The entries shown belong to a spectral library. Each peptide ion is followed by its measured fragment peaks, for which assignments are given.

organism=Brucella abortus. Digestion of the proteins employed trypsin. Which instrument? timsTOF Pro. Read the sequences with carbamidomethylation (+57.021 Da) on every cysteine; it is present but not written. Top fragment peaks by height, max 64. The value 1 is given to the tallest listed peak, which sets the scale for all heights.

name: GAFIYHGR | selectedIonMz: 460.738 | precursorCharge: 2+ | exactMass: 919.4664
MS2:
213.087 (0.025)
223.108 (0.122)
225.117 (0.024)
232.113 (0.021)
232.125 (0.030)
251.104 (0.043)
261.158 (0.029) [int. FI]
266.634 (0.035) [y4²⁺]
271.627 (0.041)
276.125 (0.100)
276.132 (0.054) [b3]
284.104 (0.030)
301.130 (0.044) [int. YH]
327.129 (0.171)
327.142 (0.022)
329.136 (0.021)
339.131 (0.021)
352.172 (0.062) [y3-NH3]
361.225 (0.024)
369.197 (0.133) [y3]
380.197 (0.023)
381.183 (0.035)
386.176 (0.027)
396.202 (0.030)
396.713 (0.030) [y6²⁺]
409.173 (0.021)
421.218 (0.021)
422.229 (0.038)
423.199 (0.027)
426.195 (0.104)
432.232 (0.025) [y7²⁺]
434.150 (0.026)
491.235 (0.022)
497.225 (0.040)
497.270 (0.026)
515.233 (0.093) [y4-NH3]
515.298 (0.024)
532.265 (1.000) [y4]
561.282 (0.021) [int. FIYH]
572.281 (0.031)
574.321 (0.109)
574.341 (0.034)
576.317 (0.021)
579.312 (0.023)
594.847 (0.021)
613.213 (0.025)
628.320 (0.114) [y5-NH3]
633.821 (0.022)
636.281 (0.034)
642.317 (0.028)
645.345 (0.463) [y5]
646.326 (0.027)
657.345 (0.024)
671.337 (0.023) [b6-H2O]
671.373 (0.517)
678.295 (0.032)
678.310 (0.063)
694.323 (0.109)
761.361 (0.061)
775.378 (0.042) [y6-NH3]
792.420 (0.326) [y6]
794.402 (0.078)
806.347 (0.049)
826.398 (0.047)
$$$$
Certainty: 0.90

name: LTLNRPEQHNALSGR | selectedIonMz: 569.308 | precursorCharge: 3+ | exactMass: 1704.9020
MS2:
205.012 (0.025)
310.208 (0.012) [b3-H2O]
359.151 (0.013)
368.931 (0.011)
377.700 (0.024) [y7²⁺]
404.201 (0.012)
430.009 (0.014)
432.261 (0.021) [y4]
433.259 (0.015)
434.737 (0.021)
467.977 (0.011)
470.189 (0.011)
488.757 (0.018)
492.208 (0.014)
497.940 (0.016)
503.294 (0.070) [y5]
504.310 (0.012)
525.942 (0.016)
531.268 (0.015)
531.798 (0.016)
531.949 (0.032)
534.800 (0.024)
537.279 (0.020)
539.064 (0.013)
545.295 (0.016) [b9²⁺]
546.272 (0.020) [y10-NH3²⁺]
554.303 (0.017)
555.299 (0.029)
558.285 (0.027)
563.636 (0.135) [parent-NH3³⁺]
564.301 (0.025)
565.258 (0.029)
567.316 (0.021)
588.308 (0.029)
593.805 (0.020) [b10-NH3²⁺]
598.371 (0.011) [b5]
601.315 (0.016)
602.818 (0.016)
610.330 (0.011)
617.336 (0.084) [y6]
629.296 (0.013)
633.327 (0.013)
638.338 (0.024)
643.803 (0.016)
659.812 (0.013)
689.851 (0.080) [y12²⁺]
715.796 (0.018)
728.896 (0.011) [b13-H2O²⁺]
737.897 (0.013) [b13²⁺]
738.383 (0.021)
741.338 (0.012)
742.861 (0.016)
746.395 (0.130) [y13²⁺]
787.923 (0.018) [y14-H2O²⁺]
788.400 (0.024) [y14-NH3²⁺]
790.410 (0.015)
797.934 (0.012)
802.404 (0.011)
824.463 (0.037) [b7]
952.520 (0.069) [b8]
1592.819 (0.090) [y14]
1686.887 (0.169)
1705.914 (1.000) [parent]
1708.928 (0.082)
$$$$
Certainty: 0.99

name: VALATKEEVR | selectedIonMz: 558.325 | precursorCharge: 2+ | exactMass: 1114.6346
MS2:
248.160 (0.046)
254.152 (0.030)
274.190 (0.143) [y2]
284.195 (0.236) [b3]
286.175 (0.046) [int. LAT]
327.242 (0.027)
330.680 (0.055)
340.219 (0.031)
373.713 (0.036)
381.210 (0.067) [y6²⁺]
383.229 (0.025)
390.840 (0.031)
398.721 (0.033)
403.233 (0.041) [y3]
407.731 (0.076) [y7-H2O²⁺]
413.254 (0.022)
432.297 (0.026)
439.272 (0.032)
439.784 (0.033)
441.235 (0.041)
447.257 (0.027)
456.277 (0.025) [b5]
464.271 (0.073) [y8-H2O²⁺]
465.268 (0.031)
466.796 (0.029)
478.764 (0.024)
484.788 (0.028)
499.787 (0.035) [y9-H2O²⁺]
504.787 (0.029)
508.791 (0.377) [y9²⁺]
514.270 (0.024) [y4-H2O]
525.299 (0.024)
529.154 (0.024)
530.317 (0.045)
532.273 (0.139) [y4]
542.264 (0.031)
549.315 (0.027) [parent-H2O²⁺]
553.882 (0.030)
596.353 (0.036)
597.287 (0.022)
597.376 (0.030)
660.367 (0.152) [y5]
670.353 (0.027)
672.351 (0.021)
684.386 (0.029)
685.430 (0.024)
687.380 (0.022)
695.404 (0.024) [b7-H2O]
714.421 (0.040)
743.385 (0.038)
761.413 (0.749) [y6]
762.462 (0.023)
771.418 (0.051)
814.432 (0.036) [y7-H2O]
816.470 (0.024)
817.465 (0.025)
832.454 (0.742) [y7]
913.542 (0.030)
931.559 (0.121)
945.538 (0.619) [y8]
945.589 (0.028)
956.553 (0.027)
1016.579 (0.079) [y9]
1115.644 (1.000) [parent]
$$$$
Certainty: 0.99